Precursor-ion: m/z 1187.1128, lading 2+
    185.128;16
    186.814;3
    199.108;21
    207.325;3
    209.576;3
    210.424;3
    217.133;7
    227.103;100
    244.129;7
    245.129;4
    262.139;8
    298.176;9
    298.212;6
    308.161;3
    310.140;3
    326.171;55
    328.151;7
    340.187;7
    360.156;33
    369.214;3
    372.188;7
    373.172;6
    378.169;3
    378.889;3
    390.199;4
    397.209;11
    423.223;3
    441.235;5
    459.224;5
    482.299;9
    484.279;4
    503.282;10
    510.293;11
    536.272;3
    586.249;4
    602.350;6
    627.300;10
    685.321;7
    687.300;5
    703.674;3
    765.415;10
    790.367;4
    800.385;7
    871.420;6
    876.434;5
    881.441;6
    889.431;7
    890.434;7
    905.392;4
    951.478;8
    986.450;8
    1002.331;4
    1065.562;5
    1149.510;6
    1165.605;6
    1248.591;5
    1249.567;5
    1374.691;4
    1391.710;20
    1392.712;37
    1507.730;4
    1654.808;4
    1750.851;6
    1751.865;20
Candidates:
* ALIPEVPFDPETLADYVIQDK | secure
Chemical formula: C110H169N23O35
Precursor error: -1.7 ppm
Explained intensity: 43%
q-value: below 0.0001
Source protein: Phosphofructokinase (pfk-2, Q8KFS2)
Protein's organism: Chlorobaculum tepidum
Observed mass: 2372.211 Da
Fragment assignments: b2 185.128 | y2-18 244.129 | y2 262.139 | b3 298.212 | internal-PEV-18 308.161 | internal-PET-18 310.140 | internal-PEV 326.171 | internal-PET 328.151 | internal-IPE 340.187 | internal-PFD 360.156 | y3-18 372.188 | y3-17 373.172 | y3 390.199 | internal-PEVP 423.223 | internal-PETL 441.235 | internal-VPFD 459.224 | y4 503.282 | internal-PFDPE 586.249 | y5 602.350 | internal-PETLAD 627.300 | internal-PEVPFD 685.321 | internal-PFDPET 687.300 | y6 765.415 | y8 951.478 | y10 1165.605 | y12 1391.710 | y15 1750.851

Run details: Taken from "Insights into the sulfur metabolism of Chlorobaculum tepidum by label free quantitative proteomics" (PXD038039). The analysed material came from Chlorobaculum tepidum TLS. The sample: material: whole cell lysate; time: 20 hours post incubation. The sample was digested using trypsin. Frag. method: HCD.